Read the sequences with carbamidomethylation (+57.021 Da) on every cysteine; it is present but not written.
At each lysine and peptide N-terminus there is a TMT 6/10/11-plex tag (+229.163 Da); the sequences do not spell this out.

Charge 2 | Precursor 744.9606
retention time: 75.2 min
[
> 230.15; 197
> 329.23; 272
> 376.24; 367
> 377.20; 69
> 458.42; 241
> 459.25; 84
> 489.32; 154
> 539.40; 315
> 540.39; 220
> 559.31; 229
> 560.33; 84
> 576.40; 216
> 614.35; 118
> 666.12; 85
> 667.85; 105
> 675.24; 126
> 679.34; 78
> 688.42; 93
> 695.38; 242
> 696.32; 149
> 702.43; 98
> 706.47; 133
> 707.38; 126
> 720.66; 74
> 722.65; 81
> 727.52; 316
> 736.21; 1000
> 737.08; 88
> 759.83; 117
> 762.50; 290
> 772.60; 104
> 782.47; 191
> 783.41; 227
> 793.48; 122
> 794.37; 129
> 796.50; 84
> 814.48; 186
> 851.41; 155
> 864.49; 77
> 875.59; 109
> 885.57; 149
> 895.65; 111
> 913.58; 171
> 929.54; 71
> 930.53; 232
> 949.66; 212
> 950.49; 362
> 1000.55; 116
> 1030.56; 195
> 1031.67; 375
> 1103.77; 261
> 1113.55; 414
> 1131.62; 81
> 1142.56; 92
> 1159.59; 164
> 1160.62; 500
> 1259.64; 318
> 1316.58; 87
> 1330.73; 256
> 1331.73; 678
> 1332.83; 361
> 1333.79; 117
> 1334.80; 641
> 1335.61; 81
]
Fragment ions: 376.24 (y1), 489.32 (y2), 576.40 (y3), 675.24 (y4), 762.50 (y5), 875.59 (y6), 1103.77 (y8), 614.35 (b4), 727.52 (b5), 814.48 (b6), 913.58 (b7), 1000.55 (b8), 1113.55 (b9), 559.31 (y3-NH3), 796.50 (b6-H2O), 895.65 (b7-H2O), 736.21 (p-H2O++), 377.20 (y1 iso1), 560.33 (y3-NH3 iso1)
ID: GVNNISVSLK (0.95); or VGNNISVSLK (0.05)
Two adjacent residues could be the other way round.
Modified residues: only the fixed ones
Precursor mass error: -0.7 ppm
Matched intensity: 33%
Bond coverage: 7 of 9
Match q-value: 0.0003
Protein match: Neuron navigator 1 (NAV1, Q8NEY1)
Protein positions: 1511-1520
Measured neutral mass: 1487.907 Da

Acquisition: Origin (species): Homo sapiens. Sample conditions: fraction: 17. The digesting enzyme was trypsin. The instrument was Orbitrap Fusion Lumos, and the fragmentation method was CID. Fragment m/z values are accurate only to about 0.5.